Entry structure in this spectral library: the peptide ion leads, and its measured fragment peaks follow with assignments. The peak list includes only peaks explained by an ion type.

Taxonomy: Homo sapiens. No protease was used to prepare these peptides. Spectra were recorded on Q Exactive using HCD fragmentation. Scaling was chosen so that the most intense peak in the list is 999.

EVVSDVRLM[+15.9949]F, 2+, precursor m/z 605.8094
159.113:77 <int VS-CO>
166.086:104 <y1>
187.108:94 <int VS>
201.123:999 <a2>
211.107:145 <b2-H2O>
229.118:543 <b2>
310.176:95 <b3-H2O>
313.121:40 <y2>
582.305:111 <y4>
617.375:153 <y5-CH4SO>
681.374:405 <y5>
732.403:71 <y6-CH4SO>
767.405:48 <b7-H2O>
796.400:248 <y6>
819.434:276 <y7-CH4SO>
880.489:41 <b8-H2O>
883.432:817 <y7>
918.503:260 <y8-CH4SO>
982.501:567 <y8>
P(correct): 0.99

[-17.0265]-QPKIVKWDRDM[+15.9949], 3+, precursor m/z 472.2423
159.091:689 <imm W>
181.097:148 <a2>
337.188:216 <b3>
361.134:280 <y5-NH3++>
422.275:393 <a4>
432.260:311 <b7++>
450.275:817 <b4>
450.910:798 <p-CH4SO+++>
466.238:232 <p-H2O+++>
488.210:407 <y4-CH4SO>
521.344:397 <a5>
549.339:598 <b5>
552.207:687 <y4>
674.290:732 <y5-CH4SO>
720.276:184 <y5-H2O>
738.287:999 <y5>
P(correct): 0.99

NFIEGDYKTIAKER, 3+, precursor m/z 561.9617
175.119:183 <y1>
215.139:193 <int TI>
234.123:999 <a2>
243.135:252 <int IE>
262.118:310 <b2>
375.202:123 <b3>
503.293:250 <y4>
504.800:231 <y8++>
590.819:426 <y10++>
616.376:136 <y5>
646.336:300 <y11-H2O++>
655.340:924 <y11++>
711.882:931 <y12++>
717.426:406 <y6>
845.517:180 <y7>
1008.578:146 <y8>
1180.635:110 <y10>
P(correct): 0.99

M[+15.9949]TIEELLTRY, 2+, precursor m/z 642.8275
136.075:99 <imm Y>
185.092:46 <b2-CH4SO>
221.095:178 <a2>
231.080:75 <b2-H2O>
243.134:37 <int IE>
249.090:406 <b2>
338.182:59 <y2>
344.163:84 <b3-H2O>
362.174:197 <b3>
439.229:176 <y3>
491.216:40 <b4>
552.314:250 <y4>
610.828:40 <p-CH4SO++>
633.822:81 <p-H2O++>
665.398:289 <y5>
794.440:439 <y6>
905.472:96 <y7-H2O>
923.482:999 <y7>
1036.566:592 <y8>
1119.605:45 <y9-H2O>
1137.614:145 <y9>
P(correct): 0.99

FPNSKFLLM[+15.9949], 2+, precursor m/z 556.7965
120.080:861 <imm F>
166.053:995 <y1>
212.103:300 <int PN>
215.139:87 <y2-CH4SO>
217.133:305 <a2>
245.129:135 <b2>
279.137:298 <y2>
451.260:297 <y8-CH4SO++>
474.746:143 <y8-NH3++>
483.259:999 <y8++>
524.794:88 <p-CH4SO++>
574.297:104 <b5>
687.381:145 <int PNSKFL>
754.416:262 <y6>
834.448:141 <b7>
868.461:497 <y7>
947.533:117 <b8>
965.513:128 <y8>
P(correct): 0.98

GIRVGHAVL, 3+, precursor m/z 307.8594
110.071:100 <imm H>
132.102:316 <y1>
143.118:200 <a2>
310.685:999 <b6++>
337.199:34 <b7-H2O++>
346.203:806 <b7++>
395.737:79 <b8++>
450.256:35 <int RVGH>
483.303:48 <b5>
592.367:30 <a6>
620.362:216 <b6>
663.403:62 <a7>
691.399:147 <b7>
P(correct): 0.95